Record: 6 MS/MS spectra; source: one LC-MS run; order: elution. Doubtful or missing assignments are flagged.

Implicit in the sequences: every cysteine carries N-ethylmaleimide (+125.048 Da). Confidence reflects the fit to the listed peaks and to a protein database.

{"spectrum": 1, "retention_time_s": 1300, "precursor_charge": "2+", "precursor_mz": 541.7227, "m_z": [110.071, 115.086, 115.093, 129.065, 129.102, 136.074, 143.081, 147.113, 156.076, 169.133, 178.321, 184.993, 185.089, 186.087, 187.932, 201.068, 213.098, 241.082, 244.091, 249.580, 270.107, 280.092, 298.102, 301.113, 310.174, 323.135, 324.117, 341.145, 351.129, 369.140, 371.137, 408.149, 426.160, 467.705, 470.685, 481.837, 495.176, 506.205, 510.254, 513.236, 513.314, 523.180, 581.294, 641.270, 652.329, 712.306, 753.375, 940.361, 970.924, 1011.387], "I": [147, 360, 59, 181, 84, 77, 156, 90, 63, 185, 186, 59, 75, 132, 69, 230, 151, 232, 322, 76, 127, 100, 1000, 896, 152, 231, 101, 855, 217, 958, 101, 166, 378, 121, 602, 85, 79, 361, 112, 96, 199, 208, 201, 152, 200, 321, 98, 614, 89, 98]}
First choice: AACAECHK (confidence 90%)
Molecular formula: C44H67N13O15S2; Mass error: -1.2 ppm; Backbone bonds with an ion: 5 of 7; Measured neutral mass: 1081.431 Da; Order not fixed by the main ion series: E5-H7
Peak labels:
* 110.071 = imm. H
* 115.086 = a2+
* 129.102 = y1-H2O+
* 143.081 = b2+
* 147.113 = y1+
* 371.137 = b3+
* 470.685 = y6++
* 506.205 = y7++
* 641.270 = y4+
* 712.306 = y5+
* 940.361 = y6+

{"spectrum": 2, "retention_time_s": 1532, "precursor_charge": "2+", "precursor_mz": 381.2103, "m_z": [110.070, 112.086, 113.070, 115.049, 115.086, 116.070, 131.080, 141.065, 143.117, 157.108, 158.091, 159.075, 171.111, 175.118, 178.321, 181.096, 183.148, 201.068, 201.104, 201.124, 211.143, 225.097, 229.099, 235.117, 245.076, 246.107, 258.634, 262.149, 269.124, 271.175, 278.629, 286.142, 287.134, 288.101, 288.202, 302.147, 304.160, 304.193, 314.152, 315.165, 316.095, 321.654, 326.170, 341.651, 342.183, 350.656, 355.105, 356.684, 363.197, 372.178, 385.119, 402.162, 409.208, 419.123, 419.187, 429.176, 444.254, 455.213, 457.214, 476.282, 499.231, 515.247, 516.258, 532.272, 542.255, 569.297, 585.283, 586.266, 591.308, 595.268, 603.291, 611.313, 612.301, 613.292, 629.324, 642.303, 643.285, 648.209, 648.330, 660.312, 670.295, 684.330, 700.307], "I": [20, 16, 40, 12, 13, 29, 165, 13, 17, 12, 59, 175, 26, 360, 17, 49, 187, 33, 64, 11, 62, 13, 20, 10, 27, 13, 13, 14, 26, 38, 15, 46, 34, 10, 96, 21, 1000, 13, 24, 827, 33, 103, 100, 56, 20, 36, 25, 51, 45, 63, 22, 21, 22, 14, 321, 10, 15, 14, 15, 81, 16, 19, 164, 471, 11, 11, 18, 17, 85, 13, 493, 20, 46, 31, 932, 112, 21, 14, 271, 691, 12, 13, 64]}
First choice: LGDLTSR (confidence 85%); other (confidence 15%)
Molecular formula: C31H56N10O12; Mass error: -2.5 ppm; Backbone bonds with an ion: 6 of 6; Measured neutral mass: 760.406 Da; Order not fixed by the main ion series: none
Peak labels:
* 112.086 = imm. R-NH3
* 143.117 = a2+
* 157.108 = y1-H2O+
* 158.091 = y1-NH3+
* 171.111 = b2+
* 175.118 = y1+
* 262.149 = y2+
* 286.142 = b3+
* 363.197 = y3+
* 476.282 = y4+
* 569.297 = b6-H2O+
* 591.308 = y5+
* 648.330 = y6+

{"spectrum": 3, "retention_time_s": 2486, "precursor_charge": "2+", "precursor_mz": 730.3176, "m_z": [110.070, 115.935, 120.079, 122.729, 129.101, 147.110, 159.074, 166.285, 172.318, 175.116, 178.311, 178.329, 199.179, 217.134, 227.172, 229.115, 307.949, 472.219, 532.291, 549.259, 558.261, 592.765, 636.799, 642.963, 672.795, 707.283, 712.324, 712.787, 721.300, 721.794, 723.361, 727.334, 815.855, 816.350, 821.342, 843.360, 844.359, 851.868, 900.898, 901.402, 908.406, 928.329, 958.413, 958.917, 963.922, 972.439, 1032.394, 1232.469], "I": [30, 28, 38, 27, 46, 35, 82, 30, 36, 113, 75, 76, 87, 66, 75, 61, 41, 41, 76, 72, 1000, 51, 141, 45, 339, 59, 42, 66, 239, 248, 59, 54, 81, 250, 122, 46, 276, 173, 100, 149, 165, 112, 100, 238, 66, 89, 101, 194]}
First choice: none found
Measured neutral mass: 1458.621 Da

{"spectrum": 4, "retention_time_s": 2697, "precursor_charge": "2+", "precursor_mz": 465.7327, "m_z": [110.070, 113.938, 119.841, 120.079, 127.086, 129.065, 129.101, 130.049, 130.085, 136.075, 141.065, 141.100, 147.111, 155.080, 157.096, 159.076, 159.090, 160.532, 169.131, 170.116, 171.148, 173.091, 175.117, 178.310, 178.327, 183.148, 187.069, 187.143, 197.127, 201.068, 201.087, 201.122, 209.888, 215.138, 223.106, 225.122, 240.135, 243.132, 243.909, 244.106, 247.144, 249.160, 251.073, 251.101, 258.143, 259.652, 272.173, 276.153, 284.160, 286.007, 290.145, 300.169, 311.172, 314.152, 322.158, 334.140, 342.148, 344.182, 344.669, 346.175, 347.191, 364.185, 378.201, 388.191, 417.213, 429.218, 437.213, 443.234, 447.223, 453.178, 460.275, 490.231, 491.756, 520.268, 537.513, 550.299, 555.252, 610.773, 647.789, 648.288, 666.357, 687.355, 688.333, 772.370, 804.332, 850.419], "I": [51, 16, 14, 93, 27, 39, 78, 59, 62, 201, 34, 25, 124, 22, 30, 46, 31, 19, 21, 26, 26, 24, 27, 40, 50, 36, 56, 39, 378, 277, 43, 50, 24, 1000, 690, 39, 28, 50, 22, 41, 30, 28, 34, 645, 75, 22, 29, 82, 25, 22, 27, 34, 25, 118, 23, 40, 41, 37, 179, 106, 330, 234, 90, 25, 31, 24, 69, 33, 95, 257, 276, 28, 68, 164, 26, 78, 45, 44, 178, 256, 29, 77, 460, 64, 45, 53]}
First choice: EICLAEK (confidence 85%); other (confidence 15%)
Molecular formula: C40H67N9O14S; Mass error: -2.1 ppm; Backbone bonds with an ion: 5 of 6; Measured neutral mass: 929.451 Da; Order not fixed by the main ion series: E1-I2
Peak labels:
* 129.101 = y1-H2O+
* 130.085 = y1-NH3+
* 147.111 = y1+
* 215.138 = a2+
* 225.122 = b2-H2O+
* 243.132 = b2+
* 258.143 = y2-H2O+
* 276.153 = y2+
* 344.669 = y5++
* 347.191 = y3+
* 453.178 = b3-H2O+
* 460.275 = y4+
* 688.333 = y5+

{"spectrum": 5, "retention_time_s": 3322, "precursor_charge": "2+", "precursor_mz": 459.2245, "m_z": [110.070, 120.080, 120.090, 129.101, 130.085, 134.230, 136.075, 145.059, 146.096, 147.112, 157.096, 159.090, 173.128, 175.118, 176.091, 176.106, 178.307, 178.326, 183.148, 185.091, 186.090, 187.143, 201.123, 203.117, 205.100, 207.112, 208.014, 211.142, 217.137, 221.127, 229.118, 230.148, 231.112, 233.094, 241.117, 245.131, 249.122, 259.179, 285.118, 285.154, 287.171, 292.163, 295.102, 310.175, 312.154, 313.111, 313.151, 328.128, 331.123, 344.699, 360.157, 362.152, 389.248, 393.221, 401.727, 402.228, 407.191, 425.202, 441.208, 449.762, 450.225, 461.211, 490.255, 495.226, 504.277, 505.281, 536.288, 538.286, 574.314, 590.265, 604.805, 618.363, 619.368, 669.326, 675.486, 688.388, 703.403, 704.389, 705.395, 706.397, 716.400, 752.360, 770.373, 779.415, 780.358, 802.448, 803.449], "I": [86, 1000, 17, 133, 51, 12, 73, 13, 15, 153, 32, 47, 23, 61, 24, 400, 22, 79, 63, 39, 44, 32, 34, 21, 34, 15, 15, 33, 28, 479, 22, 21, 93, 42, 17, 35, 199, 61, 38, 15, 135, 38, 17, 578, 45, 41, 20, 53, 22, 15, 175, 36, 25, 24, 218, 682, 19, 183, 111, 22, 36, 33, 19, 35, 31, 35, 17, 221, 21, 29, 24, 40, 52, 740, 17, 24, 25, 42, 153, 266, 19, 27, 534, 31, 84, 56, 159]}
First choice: unidentified
Measured neutral mass: 916.434 Da

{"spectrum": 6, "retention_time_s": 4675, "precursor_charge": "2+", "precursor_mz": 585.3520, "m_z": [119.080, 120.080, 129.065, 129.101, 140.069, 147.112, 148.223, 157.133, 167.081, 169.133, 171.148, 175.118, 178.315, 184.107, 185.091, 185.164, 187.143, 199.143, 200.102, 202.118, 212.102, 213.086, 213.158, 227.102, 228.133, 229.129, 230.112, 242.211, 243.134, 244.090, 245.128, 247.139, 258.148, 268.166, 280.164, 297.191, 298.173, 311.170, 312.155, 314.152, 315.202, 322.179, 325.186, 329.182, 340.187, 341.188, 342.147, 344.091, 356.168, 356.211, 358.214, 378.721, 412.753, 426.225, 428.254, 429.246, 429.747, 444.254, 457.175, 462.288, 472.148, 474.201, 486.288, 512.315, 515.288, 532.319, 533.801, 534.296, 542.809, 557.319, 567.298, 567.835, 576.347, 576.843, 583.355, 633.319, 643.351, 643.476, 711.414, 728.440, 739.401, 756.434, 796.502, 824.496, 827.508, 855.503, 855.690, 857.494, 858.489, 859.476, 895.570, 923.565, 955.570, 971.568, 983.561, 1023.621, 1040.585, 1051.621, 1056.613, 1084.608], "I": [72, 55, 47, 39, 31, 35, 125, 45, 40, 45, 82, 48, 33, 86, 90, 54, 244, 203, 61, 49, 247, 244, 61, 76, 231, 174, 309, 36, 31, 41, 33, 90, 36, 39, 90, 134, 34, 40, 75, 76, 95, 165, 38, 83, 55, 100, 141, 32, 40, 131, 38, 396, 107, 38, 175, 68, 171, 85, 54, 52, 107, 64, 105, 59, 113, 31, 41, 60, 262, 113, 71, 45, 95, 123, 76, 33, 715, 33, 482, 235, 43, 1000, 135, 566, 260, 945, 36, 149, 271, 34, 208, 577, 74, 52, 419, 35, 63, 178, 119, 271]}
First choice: unidentified
Measured neutral mass: 1168.689 Da

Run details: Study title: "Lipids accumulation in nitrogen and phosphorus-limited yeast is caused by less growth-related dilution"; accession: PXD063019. Species in the dataset: Yarrowia lipolytica and Rhodotorula toruloides. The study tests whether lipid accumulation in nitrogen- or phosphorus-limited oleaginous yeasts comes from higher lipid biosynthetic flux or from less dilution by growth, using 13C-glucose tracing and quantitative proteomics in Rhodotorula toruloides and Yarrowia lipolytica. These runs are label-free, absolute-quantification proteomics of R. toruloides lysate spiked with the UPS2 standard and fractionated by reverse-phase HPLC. For digestion, trypsin was used. Acquired with HCD fragmentation.